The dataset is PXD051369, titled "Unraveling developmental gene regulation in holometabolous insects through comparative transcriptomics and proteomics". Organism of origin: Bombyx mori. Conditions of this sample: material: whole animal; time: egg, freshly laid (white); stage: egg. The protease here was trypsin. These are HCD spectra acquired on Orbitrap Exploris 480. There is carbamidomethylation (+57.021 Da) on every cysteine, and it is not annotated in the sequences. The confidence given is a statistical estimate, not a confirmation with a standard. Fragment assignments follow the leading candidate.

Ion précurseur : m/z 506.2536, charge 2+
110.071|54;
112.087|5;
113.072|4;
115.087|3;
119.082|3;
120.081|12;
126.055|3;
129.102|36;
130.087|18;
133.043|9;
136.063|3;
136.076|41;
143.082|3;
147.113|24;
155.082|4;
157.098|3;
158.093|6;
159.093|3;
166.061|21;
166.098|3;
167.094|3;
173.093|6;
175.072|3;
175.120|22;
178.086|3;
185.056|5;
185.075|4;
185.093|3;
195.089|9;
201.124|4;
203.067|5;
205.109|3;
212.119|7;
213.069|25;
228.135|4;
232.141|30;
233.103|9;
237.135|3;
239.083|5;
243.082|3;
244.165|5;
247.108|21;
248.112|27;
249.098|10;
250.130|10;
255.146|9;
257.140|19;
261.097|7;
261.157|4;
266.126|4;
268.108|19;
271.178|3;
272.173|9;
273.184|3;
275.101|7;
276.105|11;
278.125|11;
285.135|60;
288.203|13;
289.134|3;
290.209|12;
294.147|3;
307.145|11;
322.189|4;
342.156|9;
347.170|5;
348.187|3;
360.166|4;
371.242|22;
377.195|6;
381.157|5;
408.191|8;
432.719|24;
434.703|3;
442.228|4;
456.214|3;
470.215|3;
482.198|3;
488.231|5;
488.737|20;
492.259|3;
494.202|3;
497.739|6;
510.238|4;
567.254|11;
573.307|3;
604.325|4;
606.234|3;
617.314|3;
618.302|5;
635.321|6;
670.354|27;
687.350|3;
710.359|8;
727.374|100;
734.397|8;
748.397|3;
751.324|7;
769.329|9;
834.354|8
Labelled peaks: 175.120 = y1, 272.173 = y2, 371.242 = y3, 573.307 = y5, 670.354 = y6, 727.374 = y7, 432.719 = y8(2+), 285.135 = b2, 342.156 = b3, 158.093 = y1-NH3, 255.146 = y2-NH3, 257.140 = a2, 497.739 = parent-NH3(2+), 110.071 = imm H, 112.087 = imm R-NH3, 120.081 = imm F
Best hit: FHGPSDVPR
ID confidence: near certain, 99%
Modified residues: none; Formula: C45H66N14O13; Precursor error: -0.7 ppm; Explained intensity: 37%; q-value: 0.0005; Precursor neutral mass: 1010.493 Da; Order not fixed by the main ion series: S5-D6